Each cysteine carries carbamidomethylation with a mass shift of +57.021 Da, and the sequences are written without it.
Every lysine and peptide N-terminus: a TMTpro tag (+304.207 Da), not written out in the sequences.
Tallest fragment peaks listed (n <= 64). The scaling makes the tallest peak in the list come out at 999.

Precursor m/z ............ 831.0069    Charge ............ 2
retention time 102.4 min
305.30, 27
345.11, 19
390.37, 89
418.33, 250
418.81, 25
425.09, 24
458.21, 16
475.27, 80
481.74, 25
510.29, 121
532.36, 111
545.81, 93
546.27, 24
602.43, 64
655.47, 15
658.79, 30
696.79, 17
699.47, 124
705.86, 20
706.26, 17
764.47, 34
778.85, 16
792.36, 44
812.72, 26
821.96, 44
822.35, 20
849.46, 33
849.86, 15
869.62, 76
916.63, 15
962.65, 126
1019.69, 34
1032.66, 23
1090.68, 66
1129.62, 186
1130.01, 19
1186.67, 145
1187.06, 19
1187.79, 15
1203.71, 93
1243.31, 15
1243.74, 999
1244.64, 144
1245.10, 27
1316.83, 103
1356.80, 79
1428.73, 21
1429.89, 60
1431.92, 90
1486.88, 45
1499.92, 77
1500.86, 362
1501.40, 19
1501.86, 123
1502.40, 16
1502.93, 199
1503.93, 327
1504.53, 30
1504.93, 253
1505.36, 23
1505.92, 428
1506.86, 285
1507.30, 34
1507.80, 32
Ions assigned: a1 at 390.37, b1 at 418.33, b2 at 475.27, b3 at 532.36, y7 at 699.47, a5 at 764.47, b5 at 792.36, precursor-H2O²⁺ at 821.96, b6 at 849.46, y9 at 869.62, b7 at 962.65, b8 at 1019.69, y10 at 1032.66, b9 at 1090.68, y11 at 1129.62, y12 at 1186.67, b10 at 1203.71, y13 at 1243.74, y13 M+1 at 1244.64, b11 at 1316.83, b12 at 1429.89, b13 at 1486.88
Ranking:
1. IGGPYGIGALLLGR | 0.99
Modified residues: only the fixed ones
Explained intensity: 48%
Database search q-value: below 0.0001
Neutral mass: 1659.999 Da
Order not fixed by the main ion series: none

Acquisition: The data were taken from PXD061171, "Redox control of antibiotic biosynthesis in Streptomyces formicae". The sample was prepared from Streptomyces formicae. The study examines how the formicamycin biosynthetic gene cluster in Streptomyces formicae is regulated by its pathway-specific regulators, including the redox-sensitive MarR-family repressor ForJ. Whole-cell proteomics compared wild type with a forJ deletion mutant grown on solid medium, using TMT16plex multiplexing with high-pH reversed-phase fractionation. Recorded for this sample: material: whole-cell biomass; medium: SFM agar; time: 5 days growth. Digested with trypsin. Recorded with CID fragmentation (instrument: Orbitrap Eclipse). Fragment masses are of low resolution, good to about 0.5 m/z.